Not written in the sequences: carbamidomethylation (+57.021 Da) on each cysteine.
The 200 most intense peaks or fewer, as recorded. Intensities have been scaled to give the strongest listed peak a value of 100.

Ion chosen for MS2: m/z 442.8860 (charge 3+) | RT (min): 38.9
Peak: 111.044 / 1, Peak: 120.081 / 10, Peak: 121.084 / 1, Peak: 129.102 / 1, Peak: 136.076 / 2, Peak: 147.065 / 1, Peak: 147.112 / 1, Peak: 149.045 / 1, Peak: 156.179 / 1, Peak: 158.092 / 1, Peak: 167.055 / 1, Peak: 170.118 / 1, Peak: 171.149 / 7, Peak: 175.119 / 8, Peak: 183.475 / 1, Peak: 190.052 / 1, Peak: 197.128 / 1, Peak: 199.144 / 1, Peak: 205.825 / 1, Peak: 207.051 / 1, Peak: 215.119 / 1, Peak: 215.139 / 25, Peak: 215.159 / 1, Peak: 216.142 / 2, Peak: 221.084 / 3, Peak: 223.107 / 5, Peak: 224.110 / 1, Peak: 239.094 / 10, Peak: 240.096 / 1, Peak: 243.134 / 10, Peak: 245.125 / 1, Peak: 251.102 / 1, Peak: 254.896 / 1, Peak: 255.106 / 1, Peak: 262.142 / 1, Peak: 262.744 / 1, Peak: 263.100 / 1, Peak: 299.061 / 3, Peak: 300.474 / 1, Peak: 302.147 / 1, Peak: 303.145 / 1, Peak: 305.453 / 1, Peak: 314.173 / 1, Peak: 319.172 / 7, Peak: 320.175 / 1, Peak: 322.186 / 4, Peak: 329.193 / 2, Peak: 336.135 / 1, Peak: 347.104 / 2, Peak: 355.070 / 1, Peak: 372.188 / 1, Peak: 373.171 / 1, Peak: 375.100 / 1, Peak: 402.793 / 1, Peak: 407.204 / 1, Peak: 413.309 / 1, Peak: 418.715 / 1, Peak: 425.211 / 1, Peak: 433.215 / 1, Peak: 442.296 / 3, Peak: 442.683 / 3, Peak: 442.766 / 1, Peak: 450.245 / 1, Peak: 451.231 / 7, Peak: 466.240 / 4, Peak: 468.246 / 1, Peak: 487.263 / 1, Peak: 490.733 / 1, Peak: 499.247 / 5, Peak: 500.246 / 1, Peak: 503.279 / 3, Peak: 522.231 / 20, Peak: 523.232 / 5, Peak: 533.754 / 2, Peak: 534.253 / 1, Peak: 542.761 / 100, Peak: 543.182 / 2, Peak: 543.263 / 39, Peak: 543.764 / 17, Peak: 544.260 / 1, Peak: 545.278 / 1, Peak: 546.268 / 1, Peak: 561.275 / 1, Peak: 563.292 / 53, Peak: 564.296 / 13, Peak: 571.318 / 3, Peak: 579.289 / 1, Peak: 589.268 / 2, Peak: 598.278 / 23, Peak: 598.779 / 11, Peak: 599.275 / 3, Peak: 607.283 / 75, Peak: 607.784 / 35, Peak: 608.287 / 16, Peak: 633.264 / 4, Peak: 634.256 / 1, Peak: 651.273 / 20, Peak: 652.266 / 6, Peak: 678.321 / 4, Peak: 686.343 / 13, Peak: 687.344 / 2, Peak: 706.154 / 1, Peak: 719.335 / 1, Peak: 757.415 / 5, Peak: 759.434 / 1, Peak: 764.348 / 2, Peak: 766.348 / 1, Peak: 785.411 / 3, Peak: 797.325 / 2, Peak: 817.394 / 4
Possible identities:
- IESYRDPFGSR - 0.99
PTMs: none
Calculated monoisotopic mass: 1325.6364 Da
Cleavages seen: 8 of 10
Protein's organism: Homo sapiens
Observed mass: 1325.636 Da
What each peak is: 542.761 y9^2, 607.283 y10^2, 563.292 y5, 543.263 y9^2+i, 607.784 y10^2+i, 215.139 a2, 598.278 y10-H2O^2, 522.231 int SYRD, 543.764 y9^2+2i, 608.287 y10^2+2i, 564.296 y5+i, 598.779 y10-H2O^2+i, 120.081 immonium F, 243.134 b2, 175.119 y1, 319.172 y3, 499.247 y8^2, 523.232 int SYRD+i, 223.107 int SY-CO, 678.321 y6, 466.240 y4, 817.394 y7-NH3, 599.275 y10-H2O^2+2i, 136.076 immonium Y, 764.348 b6, 533.754 y9-H2O^2, 216.142 a2+i, 158.092 y1-NH3, 407.204 int SYR, 534.253 y9-H2O^2+i, 251.102 int SY, 545.278 y5-H2O, 302.147 y3-NH3, 245.125 y2-NH3, 490.733 y8-NH3^2, 546.268 y5-NH3, 320.175 y3+i, 224.110 int SY-CO+i, 121.084 immonium F+i

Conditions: The sample material stems from Homo sapiens. For these spectra the fragmentation method was HCD.